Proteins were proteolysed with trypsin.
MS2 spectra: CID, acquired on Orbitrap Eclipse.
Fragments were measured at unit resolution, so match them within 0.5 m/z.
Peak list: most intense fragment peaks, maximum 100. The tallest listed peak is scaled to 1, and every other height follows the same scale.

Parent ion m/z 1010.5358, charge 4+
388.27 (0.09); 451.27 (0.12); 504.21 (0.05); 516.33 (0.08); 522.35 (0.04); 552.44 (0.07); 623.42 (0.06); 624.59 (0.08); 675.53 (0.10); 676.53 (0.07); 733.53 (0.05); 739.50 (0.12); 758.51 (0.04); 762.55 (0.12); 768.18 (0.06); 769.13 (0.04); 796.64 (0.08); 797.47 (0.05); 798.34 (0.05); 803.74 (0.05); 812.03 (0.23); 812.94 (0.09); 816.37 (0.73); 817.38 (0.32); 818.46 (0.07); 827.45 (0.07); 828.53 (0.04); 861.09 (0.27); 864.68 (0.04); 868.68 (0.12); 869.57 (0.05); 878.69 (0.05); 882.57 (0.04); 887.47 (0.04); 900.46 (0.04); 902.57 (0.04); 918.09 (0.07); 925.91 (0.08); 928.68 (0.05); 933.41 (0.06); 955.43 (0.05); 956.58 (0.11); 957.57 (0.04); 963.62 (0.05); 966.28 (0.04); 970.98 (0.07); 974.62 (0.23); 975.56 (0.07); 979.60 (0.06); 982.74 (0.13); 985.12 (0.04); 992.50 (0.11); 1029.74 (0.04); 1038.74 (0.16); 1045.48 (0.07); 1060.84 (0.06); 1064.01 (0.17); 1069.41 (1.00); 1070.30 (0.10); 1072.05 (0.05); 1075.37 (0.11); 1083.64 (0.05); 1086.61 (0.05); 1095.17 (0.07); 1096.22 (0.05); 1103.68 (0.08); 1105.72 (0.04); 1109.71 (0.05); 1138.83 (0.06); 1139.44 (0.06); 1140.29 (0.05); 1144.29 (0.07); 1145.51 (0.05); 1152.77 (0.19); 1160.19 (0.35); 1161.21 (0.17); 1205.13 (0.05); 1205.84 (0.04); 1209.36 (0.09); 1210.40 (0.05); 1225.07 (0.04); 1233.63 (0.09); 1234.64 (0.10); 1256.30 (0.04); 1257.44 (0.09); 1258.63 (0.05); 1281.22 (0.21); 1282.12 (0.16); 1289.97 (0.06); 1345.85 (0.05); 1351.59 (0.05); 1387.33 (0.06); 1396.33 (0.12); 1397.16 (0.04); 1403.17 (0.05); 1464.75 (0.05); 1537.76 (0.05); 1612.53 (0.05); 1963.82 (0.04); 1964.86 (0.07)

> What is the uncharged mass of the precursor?
Multiplying (m/z − 1.00728) by 4 gives a neutral mass of 4038.114 Da.

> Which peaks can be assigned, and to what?
504.21 -> b2, 675.53 -> y9 2+, 739.50 -> y10 2+, 762.55 -> b10 2+, 812.03 -> b11 2+, 816.37 -> y7, 817.38 -> y7 13C, 827.45 -> b5, 828.53 -> b5 13C, 861.09 -> y12 2+, 868.68 -> b12 2+, 956.58 -> b6, 957.57 -> b6 13C, 974.62 -> y14 2+, 982.74 -> b14 2+, 1038.74 -> y15 2+, 1152.77 -> y17 2+, 1160.19 -> b17 2+, 1209.36 -> y18 2+, 1234.64 -> b8, 1345.85 -> b20 2+, 1396.33 -> b21 2+, 1403.17 -> y21 2+, 1612.53 -> b22 2+

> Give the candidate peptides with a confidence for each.
(tmtpro)-AQPIIEFMC(cam)EVLDIQNINEQTK(tmtpro)PLTDSQR
Probability correct: 99%